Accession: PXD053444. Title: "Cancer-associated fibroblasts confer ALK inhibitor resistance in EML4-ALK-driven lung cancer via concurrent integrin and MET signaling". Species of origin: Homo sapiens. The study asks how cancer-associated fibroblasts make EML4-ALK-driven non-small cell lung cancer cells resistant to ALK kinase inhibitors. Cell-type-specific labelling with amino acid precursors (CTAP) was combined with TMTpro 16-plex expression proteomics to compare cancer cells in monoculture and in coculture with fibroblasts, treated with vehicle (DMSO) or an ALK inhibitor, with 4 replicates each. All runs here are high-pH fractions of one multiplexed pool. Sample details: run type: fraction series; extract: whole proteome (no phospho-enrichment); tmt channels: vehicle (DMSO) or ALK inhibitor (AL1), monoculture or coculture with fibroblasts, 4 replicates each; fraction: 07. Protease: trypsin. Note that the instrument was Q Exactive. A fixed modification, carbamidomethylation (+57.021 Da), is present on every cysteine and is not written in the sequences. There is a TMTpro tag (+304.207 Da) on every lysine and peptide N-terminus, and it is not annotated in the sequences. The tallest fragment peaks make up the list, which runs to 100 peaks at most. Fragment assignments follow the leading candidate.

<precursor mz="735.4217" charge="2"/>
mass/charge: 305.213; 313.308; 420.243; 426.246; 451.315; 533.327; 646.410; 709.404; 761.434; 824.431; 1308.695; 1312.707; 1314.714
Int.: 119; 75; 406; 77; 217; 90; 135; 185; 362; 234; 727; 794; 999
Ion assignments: b1+ at 420.243, b4+ at 761.434, y4+ at 824.431, y1+ at 451.315, y3+ at 709.404, b3+ at 646.410, intact tag at 305.213, b2+ at 533.327
Peptide call: DILDEEK
Assignment confidence: 0.99
Mass error: +1.2 ppm
Bond coverage: 5 of 6
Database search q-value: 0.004
Species: Homo sapiens